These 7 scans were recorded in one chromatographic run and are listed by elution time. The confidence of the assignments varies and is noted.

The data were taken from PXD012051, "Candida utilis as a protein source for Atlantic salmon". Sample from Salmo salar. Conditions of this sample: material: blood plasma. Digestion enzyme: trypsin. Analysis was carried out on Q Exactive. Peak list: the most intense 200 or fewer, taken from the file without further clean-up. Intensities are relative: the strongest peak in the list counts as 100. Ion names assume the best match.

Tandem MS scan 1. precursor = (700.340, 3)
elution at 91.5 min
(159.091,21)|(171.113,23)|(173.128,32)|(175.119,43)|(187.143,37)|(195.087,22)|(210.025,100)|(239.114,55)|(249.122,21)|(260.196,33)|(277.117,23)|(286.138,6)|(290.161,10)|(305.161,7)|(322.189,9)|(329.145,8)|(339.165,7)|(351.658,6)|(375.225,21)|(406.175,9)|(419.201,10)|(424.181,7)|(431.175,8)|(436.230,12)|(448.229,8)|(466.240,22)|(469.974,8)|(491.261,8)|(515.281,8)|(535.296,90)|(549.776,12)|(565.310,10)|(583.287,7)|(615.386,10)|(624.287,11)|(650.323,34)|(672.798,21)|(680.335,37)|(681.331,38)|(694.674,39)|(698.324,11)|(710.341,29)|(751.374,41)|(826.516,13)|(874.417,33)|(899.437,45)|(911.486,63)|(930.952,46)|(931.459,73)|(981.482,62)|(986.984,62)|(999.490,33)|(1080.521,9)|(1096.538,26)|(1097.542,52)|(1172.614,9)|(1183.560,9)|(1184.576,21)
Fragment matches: 175.119: y1, 322.189: y2, 436.230: y3, 535.296: y4, 650.323: y5, 751.374: y6, 999.490: y8, 1096.538: y9, 1183.560: y10, 874.417: y15++, 930.952: y16++, 981.482: y17++, 239.114: b2, 466.240: b4, 565.310: b5, 351.658: b6++, 305.161: y2-NH3, 419.201: y3-NH3, 583.287: y10-H2O++, 448.229: b4-H2O, 694.674: precursor-NH3+++, 249.122: internal TF, 286.138: internal TSP, 329.145: internal DVN, 931.459: y16++ isotope
Candidate: HTLNVDITSPTFTDVNFR with a sodium ion in place of a proton (+21.982 Da) (unlocalised)
Confidence: 0.90

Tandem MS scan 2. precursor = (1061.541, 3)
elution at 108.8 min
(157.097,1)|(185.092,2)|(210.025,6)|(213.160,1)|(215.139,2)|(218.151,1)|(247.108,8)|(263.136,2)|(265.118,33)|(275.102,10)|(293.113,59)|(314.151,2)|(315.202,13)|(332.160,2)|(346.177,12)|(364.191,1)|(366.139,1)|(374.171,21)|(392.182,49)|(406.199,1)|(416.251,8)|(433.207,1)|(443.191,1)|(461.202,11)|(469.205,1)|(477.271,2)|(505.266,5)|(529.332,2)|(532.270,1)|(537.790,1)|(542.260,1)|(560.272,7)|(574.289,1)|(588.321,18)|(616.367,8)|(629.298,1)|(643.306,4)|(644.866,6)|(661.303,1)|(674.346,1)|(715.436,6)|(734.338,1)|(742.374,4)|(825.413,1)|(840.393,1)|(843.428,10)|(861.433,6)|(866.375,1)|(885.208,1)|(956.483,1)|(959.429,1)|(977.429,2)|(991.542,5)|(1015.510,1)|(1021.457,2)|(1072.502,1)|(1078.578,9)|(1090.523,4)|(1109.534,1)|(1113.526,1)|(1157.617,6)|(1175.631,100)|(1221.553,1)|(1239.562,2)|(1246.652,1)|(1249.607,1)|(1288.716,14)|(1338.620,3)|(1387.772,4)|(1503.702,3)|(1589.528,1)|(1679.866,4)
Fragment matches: no assignments
Candidate: unknown

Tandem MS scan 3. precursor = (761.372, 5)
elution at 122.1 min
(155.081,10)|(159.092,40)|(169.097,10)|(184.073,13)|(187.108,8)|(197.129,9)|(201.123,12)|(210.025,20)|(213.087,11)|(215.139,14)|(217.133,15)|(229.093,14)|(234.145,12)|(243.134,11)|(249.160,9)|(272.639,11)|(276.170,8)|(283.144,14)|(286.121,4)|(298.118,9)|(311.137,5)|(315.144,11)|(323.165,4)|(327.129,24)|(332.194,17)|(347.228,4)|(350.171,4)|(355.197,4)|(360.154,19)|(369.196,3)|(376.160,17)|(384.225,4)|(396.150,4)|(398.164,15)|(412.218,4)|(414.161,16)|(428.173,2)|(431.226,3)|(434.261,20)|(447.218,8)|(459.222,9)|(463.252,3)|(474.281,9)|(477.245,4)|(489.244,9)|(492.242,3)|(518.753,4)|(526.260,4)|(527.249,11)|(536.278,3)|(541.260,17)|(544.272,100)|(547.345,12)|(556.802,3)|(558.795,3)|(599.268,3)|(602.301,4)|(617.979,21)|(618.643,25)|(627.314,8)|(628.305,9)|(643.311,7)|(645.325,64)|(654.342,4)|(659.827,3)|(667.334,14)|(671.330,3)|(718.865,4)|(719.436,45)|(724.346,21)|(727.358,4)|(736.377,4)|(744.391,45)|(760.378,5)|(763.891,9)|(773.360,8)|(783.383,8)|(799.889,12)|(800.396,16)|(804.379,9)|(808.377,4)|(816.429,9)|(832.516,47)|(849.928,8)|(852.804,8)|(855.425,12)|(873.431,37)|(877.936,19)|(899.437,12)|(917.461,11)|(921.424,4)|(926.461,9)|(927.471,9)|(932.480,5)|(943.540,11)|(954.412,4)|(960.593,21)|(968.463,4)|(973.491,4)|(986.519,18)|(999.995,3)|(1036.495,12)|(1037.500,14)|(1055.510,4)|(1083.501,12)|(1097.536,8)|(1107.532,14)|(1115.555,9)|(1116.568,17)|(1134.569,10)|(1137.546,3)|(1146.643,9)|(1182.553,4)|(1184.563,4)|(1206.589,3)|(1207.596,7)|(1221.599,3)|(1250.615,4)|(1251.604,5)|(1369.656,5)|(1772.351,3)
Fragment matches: 332.194: y3, 447.218: y4, 544.272: y5, 272.639: y5++, 645.325: y6, 323.165: y6++, 744.391: y7, 800.396: y16++, 311.137: b2, 536.278: b4, 724.346: b6, 968.463: b8, 1083.501: b9, 1182.553: b10, 873.431: b15++, 201.123: y2-NH3, 526.260: y5-H2O, 527.249: y5-NH3, 627.314: y6-H2O, 628.305: y6-NH3, 727.358: y7-NH3, 804.379: b7-NH3, 1251.604: b11-H2O, 1184.563: b21-H2O++, 283.144: a2, 286.121: internal PGM, 327.129: internal PDN, 350.171: internal SVY, 360.154: internal PFD, 398.164: internal PDNA, 412.218: internal PASGV, 414.161: internal DNSP, 459.222: internal PFDV, 463.252: internal SVYI, 492.242: internal YITN, 541.260: internal PASGVE
Candidate: YFKPGMPFDVSVYITNP[Oxidation]DNSPASGVEIDVTPDNAK isolated at M+2
Confidence: 0.60
Close rivals: YFKPGMPFDVSVYITNPDNSP[Oxidation]ASGVEIDVTPDNAK isolated at M+2 (prob. 0.25)
Same sequence; the site is what is uncertain.

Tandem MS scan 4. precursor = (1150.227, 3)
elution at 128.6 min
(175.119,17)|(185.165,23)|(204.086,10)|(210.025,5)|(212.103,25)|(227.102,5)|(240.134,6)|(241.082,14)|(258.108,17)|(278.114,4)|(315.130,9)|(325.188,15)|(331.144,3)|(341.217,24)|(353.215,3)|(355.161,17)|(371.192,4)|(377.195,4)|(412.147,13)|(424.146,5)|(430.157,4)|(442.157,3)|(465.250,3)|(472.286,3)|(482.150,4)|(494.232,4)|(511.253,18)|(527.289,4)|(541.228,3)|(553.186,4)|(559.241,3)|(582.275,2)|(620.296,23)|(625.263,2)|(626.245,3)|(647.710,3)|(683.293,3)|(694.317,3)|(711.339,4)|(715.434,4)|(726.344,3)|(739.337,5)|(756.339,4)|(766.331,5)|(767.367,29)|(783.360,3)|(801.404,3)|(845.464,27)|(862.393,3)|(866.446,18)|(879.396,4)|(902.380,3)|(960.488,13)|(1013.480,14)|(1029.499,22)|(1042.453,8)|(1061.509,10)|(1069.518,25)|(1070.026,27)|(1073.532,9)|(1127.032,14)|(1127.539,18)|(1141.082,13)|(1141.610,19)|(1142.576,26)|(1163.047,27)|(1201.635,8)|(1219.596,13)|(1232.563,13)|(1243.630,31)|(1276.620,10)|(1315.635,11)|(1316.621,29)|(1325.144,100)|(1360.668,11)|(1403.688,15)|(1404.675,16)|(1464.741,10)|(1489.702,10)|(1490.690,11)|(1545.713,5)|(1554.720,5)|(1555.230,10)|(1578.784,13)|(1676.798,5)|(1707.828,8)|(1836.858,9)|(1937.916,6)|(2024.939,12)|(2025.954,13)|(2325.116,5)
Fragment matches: 175.119: y1, 1073.532: y8, 1013.480: y16++, 2325.116: y19, 1163.047: y19++, 1219.596: y20++, 1276.620: y21++, 1325.144: y22++, 1360.668: y23++, 1554.720: y27++, 341.217: b3, 527.289: b5, 2024.939: b19, 1061.509: y17-NH3++, 1316.621: y22-NH3++, 1545.713: y27-H2O++, 711.339: b7-H2O, 783.360: b8-NH3, 879.396: b9-H2O, 1578.784: b28-NH3++, 185.165: a2, 371.192: internal LQE, 1555.230: y27++ isotope, 2025.954: b19 isotope
Candidate: VLQEGDSAPNIADLSKEE[Methyl]NHTLYIFGWMTR
Confidence: 0.15
Close rivals: VLQEGDSAPNIADLSKE[Methyl]ENHTLYIFGWMTR (prob. 0.10); VLQEGDSAPNIADLSK[Methyl]EENHTLYIFGWMTR (prob. 0.10)
Same sequence; the site is what is uncertain.

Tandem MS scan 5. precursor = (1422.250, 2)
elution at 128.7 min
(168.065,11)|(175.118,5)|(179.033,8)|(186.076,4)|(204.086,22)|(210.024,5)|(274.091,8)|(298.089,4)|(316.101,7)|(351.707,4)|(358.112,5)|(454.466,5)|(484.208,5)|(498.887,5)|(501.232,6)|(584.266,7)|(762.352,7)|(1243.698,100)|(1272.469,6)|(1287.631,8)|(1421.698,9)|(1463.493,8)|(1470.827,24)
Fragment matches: 175.118: y1, 1243.698: y12, 1470.827: y14, 501.232: b5, 484.208: b5-NH3
Candidate: NTDGLVMQLETAVNIPGTSSVQTVIVR isolated at M+1
Confidence: 0.55

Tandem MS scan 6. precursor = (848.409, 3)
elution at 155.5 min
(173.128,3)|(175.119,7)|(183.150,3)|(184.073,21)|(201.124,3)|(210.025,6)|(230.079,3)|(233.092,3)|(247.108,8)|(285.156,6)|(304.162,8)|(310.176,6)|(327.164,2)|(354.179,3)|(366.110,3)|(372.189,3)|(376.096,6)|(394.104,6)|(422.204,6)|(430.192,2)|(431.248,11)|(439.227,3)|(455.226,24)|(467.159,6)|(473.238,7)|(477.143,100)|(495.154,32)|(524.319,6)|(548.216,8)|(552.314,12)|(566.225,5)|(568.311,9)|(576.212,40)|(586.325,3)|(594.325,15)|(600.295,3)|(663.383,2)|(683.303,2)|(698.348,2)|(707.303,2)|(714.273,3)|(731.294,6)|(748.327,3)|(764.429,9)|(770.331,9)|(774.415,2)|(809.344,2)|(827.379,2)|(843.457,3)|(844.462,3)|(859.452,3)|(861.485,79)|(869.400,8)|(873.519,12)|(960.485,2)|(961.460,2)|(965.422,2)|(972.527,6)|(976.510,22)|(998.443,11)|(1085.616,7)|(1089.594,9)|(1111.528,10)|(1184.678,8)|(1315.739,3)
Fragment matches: 310.176: y2, 594.325: y5, 764.429: y7, 861.485: y8, 431.248: y8++, 976.510: y9, 1089.594: y10, 394.104: b3, 495.154: b4, 707.303: b6, 844.462: y8-NH3, 376.096: b3-H2O, 477.143: b4-H2O, 576.212: b5-H2O, 366.110: a3, 467.159: a4, 173.128: internal TV-CO, 201.124: internal TV, 230.079: internal DN, 285.156: internal IGN, 372.189: internal IGNS, 430.192: internal NSLD, 439.227: internal PGIGN, 473.238: internal FIDP, 552.314: internal PGIGNI
Candidate: C[Pyro-carbamidomethyl]SYTVIGNSLDNFIDPGIGNIYK
Confidence: 0.40

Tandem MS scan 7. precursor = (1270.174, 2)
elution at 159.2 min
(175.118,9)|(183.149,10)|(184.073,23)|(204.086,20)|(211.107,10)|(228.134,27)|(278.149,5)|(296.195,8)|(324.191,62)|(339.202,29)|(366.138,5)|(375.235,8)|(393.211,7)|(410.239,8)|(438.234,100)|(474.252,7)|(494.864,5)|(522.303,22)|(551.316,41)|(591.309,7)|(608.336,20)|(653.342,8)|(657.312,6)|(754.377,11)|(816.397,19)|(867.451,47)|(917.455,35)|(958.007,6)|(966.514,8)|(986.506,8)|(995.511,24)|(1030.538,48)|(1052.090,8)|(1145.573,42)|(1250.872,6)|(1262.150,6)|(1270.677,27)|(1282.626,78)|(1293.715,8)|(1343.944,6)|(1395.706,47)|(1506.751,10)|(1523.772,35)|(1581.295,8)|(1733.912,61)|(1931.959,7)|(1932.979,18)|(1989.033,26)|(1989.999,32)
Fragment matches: 175.118: y1, 375.235: y3, 522.303: y4, 653.342: y5, 816.397: y6, 917.455: y7, 1030.538: y8, 1145.573: y9, 1282.626: y10, 1395.706: y11, 1523.772: y12, 1733.912: y14, 867.451: y14++, 966.514: y16++, 1989.033: y17, 211.107: b2, 324.191: b3, 438.234: b4, 551.316: b5, 608.336: b6, 1506.751: y12-NH3, 958.007: y16-NH3++, 986.506: y17-NH3++, 591.309: b6-NH3, 296.195: a3, 410.239: a4, 228.134: internal LN, 339.202: internal PIQ
Candidate: IN[Ammonia-loss]LNLGPTPIQIHDLTYMFLSR
Confidence: 0.40
Close rivals: INLN[Ammonia-loss]LGPTPIQIHDLTYMFLSR (prob. 0.25)
Same sequence; the site is what is uncertain.